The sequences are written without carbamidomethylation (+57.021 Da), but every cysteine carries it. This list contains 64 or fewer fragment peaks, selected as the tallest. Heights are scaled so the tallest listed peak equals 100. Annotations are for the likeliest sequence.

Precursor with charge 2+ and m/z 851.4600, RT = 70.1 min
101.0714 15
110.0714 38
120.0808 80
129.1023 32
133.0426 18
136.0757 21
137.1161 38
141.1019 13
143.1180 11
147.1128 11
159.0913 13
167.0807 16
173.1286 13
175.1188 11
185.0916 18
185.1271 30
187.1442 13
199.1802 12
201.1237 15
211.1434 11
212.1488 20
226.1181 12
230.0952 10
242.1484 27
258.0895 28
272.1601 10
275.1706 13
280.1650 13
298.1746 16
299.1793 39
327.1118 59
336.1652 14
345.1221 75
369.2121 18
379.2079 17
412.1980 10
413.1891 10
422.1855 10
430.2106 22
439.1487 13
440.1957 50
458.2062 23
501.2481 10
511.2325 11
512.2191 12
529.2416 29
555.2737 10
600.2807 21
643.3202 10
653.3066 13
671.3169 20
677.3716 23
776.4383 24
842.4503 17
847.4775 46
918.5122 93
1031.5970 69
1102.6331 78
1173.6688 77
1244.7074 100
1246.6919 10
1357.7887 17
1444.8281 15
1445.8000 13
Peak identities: {"y(1) +R[+10.0083]": 185.1271, "y(2) +G": 242.1484, "y(3) +H": 379.2079, "y(6) +NAL": 677.3716, "y(7) +V": 776.4383, "y(8) +A": 847.4775, "y(9) +A": 918.5122, "y(10) +I": 1031.5970, "y(11) +A": 1102.6331, "y(12) +A": 1173.6688, "y(13) +A": 1244.7074, "y(14) +I": 1357.7887, "y(15) +S": 1444.8281, "b(2) +CP": 258.0895, "b(3) +S": 345.1221, "b(4) +I": 458.2062, "b(5) +A": 529.2416, "b(6) +A": 600.2807, "b(7) +A": 671.3169, "b(3)-18": 327.1118, "b(4)-18": 440.1957, "b(5)-18": 511.2325, "b(7)-18": 653.3066, "a(1)": 133.0426, "a(2)": 230.0952, "a(4)": 430.2106, "a(5)": 501.2481, "a(7)": 643.3202, "precursor-18(2+)": 842.4503, "internal PS-18": 167.0807, "internal SI-28": 173.1286, "internal PS": 185.0916, "internal SI": 201.1237, "internal SIA": 272.1601, "internal PSI-18": 280.1650, "internal PSI": 298.1746, "internal PSIA": 369.2121, "immonium H": 110.0714}
Sequence: CPSIAAAIAAVNALHGR[+10.0083]
Confidence: 0.99
PTMs: a heavy SILAC label on R17 | Elemental formula: C66[13C]6H122N20[15N]4O21S | Calculated mass: 1700.9020 Da | Precursor mass error: +2.0 ppm | Bonds covered: 13 of 16 | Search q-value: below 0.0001 | Source protein: RNA-binding protein 39 (RBM39, Q14498) | Measured neutral mass: 1700.905 Da

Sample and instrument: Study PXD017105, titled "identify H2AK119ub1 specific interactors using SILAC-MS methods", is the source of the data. This one is from Homo sapiens. The sample: strain: HEK293T; material: nuclear extract pull-down; extract: mononucleosome pull-down, in-gel digest; bait: H2AK119ub1 mononucleosome and unmodified H2A mononucleosome mixed. Protease: trypsin. Measured on Q Exactive (HCD).